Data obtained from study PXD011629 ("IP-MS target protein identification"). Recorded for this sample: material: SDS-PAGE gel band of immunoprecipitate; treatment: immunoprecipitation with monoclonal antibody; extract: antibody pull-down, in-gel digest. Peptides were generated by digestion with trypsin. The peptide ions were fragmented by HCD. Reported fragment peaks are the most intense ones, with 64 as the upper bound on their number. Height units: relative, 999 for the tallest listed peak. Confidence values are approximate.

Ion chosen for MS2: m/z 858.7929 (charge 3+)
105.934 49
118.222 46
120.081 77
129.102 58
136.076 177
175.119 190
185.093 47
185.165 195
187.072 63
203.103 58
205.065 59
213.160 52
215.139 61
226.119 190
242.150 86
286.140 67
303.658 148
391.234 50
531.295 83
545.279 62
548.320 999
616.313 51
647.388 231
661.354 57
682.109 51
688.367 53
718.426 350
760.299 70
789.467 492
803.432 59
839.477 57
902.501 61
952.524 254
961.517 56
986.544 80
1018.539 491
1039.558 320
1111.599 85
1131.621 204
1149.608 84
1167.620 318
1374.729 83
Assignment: TTLTYVAAVAVGM(ox)LGASYAAVPLYR 90%
Modifications: oxidation on M13
Error: +0.2 ppm
Intensity explained: 63%
Bonds covered: 9 of 24
Protein: Cytochrome c oxidase assembly protein COX11, mitochondrial (COX11, Q9Y6N1)
Residues: 94-118
Species: Homo sapiens
Observed mass: 2573.357 Da
Fragment matches: y1 175.119, y4 548.320, y5 647.388, y6 718.426, y7 789.467, y8 952.524, y9 1039.558, y11 1167.620, b2 203.103, y4-NH3 531.295, y11-H2O 1149.608, b2-H2O 185.093, b6-H2O 661.354, b8-H2O 803.432, b9-H2O 902.501, int. GM(ox) 205.065, int. TL 215.139, int. VAA 242.150, immonium Y 136.076